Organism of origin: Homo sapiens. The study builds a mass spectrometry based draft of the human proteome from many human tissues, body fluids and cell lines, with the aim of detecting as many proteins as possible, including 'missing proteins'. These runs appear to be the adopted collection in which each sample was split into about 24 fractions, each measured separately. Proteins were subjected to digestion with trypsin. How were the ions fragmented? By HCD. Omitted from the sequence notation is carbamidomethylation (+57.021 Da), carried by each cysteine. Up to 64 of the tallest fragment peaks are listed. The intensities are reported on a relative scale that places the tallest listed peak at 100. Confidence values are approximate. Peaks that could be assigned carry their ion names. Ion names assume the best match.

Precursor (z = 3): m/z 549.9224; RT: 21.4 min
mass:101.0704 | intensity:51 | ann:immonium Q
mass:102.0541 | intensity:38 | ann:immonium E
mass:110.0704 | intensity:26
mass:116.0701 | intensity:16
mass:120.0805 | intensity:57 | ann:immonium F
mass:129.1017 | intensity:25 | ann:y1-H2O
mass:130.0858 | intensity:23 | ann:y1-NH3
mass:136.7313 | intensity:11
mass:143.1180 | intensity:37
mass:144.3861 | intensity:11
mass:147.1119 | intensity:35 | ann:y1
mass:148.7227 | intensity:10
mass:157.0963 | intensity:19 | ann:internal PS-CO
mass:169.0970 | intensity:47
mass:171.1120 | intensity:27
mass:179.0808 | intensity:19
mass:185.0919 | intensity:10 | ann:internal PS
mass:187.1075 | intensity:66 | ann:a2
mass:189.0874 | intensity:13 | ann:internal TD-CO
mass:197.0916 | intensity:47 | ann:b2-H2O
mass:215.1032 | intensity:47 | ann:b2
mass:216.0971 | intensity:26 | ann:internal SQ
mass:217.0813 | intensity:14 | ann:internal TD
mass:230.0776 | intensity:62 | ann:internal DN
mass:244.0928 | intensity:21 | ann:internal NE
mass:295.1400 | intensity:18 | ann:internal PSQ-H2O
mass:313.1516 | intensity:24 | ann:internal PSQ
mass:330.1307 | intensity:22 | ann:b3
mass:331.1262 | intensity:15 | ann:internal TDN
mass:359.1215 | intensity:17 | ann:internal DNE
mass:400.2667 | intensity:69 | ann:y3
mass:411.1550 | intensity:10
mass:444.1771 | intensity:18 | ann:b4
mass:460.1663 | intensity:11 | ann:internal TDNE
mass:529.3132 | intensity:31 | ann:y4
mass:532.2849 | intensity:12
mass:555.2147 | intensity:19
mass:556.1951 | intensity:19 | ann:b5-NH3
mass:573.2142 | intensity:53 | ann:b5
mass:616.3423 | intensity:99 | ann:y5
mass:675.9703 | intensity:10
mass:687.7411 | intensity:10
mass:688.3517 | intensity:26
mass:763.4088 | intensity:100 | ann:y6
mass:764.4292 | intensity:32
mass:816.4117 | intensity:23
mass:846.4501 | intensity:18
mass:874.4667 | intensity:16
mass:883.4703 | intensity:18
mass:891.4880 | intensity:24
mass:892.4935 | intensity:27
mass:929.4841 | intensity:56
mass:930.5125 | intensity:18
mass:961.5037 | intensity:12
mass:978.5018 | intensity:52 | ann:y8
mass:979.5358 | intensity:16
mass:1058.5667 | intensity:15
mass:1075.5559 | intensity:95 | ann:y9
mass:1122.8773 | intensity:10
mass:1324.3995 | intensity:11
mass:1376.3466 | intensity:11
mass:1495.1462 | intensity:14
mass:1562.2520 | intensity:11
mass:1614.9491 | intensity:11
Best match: [Acetyl]-ATDNEPSQFSEPRK (confident, 99%)
Molecular formula: C69H106N20O27; Precursor mass error: -5.0 ppm; From protein: EMILIN-2 (EMILIN2, Q9BXX0); Position in protein: 143-156; Measured neutral mass: 1646.745 Da